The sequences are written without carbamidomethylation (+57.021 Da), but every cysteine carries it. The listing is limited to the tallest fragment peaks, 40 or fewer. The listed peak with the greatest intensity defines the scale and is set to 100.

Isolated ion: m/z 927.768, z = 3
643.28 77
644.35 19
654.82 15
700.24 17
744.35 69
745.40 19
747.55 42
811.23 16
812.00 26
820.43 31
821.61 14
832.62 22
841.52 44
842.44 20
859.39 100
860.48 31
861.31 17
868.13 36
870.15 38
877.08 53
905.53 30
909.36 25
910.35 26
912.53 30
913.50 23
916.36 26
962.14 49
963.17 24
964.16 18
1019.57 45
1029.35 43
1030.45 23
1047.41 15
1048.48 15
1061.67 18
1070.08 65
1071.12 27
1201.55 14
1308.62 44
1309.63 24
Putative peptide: IPYCNVHYPTTSFTAVADTPENQR
Probability correct: 0.90
Elemental formula: C122H181N33O40S
Calculated mass: 2780.2864 Da
Cleavages seen: 7 of 23
Neutral mass: 2780.282 Da
Stretches of unproven order: I1-Y8, P9-F13, V16-A17, P20-R24
Marked peaks: 859.39 y7, 643.28 y5, 744.35 y6, 1070.08 b19++, 877.08 b15++, 962.14 b17++, 1019.57 b18++, 841.52 b14++, 1029.35 y9, 868.13 y16++, 860.48 y7 isotope, 832.62 b14-H2O++, 745.40 y6 isotope, 644.35 y5 isotope, 1047.41 b8, 1201.55 y11

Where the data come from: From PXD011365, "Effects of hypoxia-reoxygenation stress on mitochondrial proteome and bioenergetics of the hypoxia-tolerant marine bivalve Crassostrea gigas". The material is from Magallana gigas. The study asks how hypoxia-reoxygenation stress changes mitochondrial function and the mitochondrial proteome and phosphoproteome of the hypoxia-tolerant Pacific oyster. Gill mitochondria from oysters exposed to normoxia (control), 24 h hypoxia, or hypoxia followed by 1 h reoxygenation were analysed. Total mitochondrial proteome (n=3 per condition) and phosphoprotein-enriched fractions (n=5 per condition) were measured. Conditions of this sample: material: gill mitochondria; extract: phosphoprotein-enriched mitochondrial proteins. Digestion protease: trypsin. Expect fragment mass errors of up to 0.5 m/z.